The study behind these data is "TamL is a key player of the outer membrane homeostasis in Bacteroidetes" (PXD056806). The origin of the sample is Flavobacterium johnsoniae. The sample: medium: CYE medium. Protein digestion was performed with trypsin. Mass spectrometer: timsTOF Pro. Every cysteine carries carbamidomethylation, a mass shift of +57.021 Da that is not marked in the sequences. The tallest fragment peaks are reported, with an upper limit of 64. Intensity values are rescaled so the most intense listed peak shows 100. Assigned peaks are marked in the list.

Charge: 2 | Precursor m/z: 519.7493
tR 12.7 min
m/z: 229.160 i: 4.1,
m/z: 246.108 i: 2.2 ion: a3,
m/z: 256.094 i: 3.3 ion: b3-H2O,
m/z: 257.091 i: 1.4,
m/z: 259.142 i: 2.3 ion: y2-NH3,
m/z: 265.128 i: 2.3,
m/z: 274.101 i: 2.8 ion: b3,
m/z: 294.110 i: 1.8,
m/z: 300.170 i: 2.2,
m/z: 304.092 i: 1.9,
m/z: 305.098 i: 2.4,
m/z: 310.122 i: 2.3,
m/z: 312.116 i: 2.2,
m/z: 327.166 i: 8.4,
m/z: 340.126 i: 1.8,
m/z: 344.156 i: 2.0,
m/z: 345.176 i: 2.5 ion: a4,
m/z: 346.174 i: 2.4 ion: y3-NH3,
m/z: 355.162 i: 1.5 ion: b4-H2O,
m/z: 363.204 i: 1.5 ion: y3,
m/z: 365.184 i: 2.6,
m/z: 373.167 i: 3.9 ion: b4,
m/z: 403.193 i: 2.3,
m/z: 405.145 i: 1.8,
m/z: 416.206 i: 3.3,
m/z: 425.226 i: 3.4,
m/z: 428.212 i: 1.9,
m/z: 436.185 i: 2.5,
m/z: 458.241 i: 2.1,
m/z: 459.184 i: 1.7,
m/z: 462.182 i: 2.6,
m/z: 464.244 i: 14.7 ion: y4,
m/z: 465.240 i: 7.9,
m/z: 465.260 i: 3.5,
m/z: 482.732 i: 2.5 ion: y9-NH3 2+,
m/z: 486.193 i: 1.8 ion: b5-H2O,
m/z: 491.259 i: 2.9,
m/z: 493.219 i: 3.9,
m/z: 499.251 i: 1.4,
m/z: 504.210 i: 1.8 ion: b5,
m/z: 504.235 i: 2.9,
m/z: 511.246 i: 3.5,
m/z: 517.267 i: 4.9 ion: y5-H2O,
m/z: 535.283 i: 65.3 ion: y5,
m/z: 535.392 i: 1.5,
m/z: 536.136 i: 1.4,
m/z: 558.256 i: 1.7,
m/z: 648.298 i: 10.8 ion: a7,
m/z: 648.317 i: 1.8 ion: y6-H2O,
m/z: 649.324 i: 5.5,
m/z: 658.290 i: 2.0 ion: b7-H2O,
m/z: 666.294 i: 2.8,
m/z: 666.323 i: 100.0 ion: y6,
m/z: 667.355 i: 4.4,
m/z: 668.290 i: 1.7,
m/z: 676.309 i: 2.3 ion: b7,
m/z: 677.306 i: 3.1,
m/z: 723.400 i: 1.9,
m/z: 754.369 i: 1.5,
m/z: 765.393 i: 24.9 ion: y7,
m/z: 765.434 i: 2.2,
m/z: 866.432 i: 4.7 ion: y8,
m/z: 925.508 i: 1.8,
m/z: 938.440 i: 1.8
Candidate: GDTVMATSTR (very high, 99%)
Mods: none
Precursor mass error: +2.8 ppm
Explained intensity: 69%
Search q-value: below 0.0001
Stretches of unproven order: G1-D2, S8-R10